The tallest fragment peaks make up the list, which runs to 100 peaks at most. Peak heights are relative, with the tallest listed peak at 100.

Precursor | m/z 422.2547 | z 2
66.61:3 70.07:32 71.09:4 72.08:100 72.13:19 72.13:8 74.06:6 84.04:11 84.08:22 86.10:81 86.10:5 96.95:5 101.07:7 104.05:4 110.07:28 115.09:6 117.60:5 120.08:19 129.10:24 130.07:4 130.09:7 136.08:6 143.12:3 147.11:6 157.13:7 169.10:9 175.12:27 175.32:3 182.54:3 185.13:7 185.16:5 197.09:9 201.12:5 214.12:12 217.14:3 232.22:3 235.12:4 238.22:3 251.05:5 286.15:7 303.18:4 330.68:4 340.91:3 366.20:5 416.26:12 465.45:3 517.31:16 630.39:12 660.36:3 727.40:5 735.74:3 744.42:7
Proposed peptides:
1) VNLTIQR, high
Chemical formula: C36H66N12O11; Calculated monoisotopic mass: 842.4974 Da; Precursor mass error: -3.0 ppm; Intensity explained: 52%; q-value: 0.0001; Taxon: Nitrospira moscoviensis; Measured neutral mass: 842.495 Da
Peak identities: 175.12 y1; 303.18 y2; 416.26 y3; 517.31 y4; 630.39 y5; 744.42 y6; 214.12 b2; 286.15 y2-NH3; 727.40 y6-NH3; 197.09 b2-NH3; 72.08 V immonium; 74.06 T immonium; 84.04 Q-NH3 immonium; 86.10 L/I immonium; 101.07 Q immonium

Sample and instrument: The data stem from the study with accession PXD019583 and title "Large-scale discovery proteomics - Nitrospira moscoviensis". Source species: Nitrospira moscoviensis. For digestion, trypsin was used. Data acquired on Q Exactive.